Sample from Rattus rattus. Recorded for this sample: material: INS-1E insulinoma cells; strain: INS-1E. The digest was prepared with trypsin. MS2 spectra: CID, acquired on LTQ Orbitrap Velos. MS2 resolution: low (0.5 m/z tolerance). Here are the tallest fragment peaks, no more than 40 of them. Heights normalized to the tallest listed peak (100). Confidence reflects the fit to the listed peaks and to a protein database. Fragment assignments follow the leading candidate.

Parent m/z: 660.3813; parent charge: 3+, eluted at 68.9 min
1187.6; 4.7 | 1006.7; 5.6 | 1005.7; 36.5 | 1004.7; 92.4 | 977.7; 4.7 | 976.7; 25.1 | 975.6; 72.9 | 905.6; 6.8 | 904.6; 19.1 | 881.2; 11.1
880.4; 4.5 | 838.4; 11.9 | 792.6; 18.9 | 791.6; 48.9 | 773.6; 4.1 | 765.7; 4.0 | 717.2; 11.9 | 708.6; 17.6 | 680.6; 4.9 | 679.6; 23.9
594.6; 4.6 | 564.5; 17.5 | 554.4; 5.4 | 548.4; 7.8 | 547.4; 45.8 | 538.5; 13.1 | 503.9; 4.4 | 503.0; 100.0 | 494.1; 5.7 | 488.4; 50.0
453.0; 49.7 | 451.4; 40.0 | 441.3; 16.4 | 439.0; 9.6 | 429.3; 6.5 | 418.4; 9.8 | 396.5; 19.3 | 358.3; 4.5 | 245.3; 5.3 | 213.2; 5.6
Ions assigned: 451.4 y1, 564.5 y2, 679.6 y3, 792.6 y4, 1004.7 y6, 503.0 y6²⁺, 538.5 y7²⁺, 717.2 y10²⁺, 418.4 b1, 547.4 b2, 791.6 b4, 396.5 b4²⁺, 904.6 b5, 453.0 b5²⁺, 975.6 b6, 488.4 b6²⁺, 1187.6 b8, 594.6 b8²⁺, 708.6 b10²⁺, 494.1 y6-H2O²⁺, 773.6 b4-H2O, 548.4 b2 isotope, 680.6 y3 isotope, 905.6 b5 isotope, 976.7 b6 isotope, 1005.7 y6 isotope
Shortlist:
1) [iTRAQ8plex]-LEPM[Oxidation]IAPDLDLK[iTRAQ8plex]	very high
Matched intensity: 88% | Protein: SEC23-interacting protein (Sec23ip, A6IA18) | Precursor neutral mass: 1978.122 Da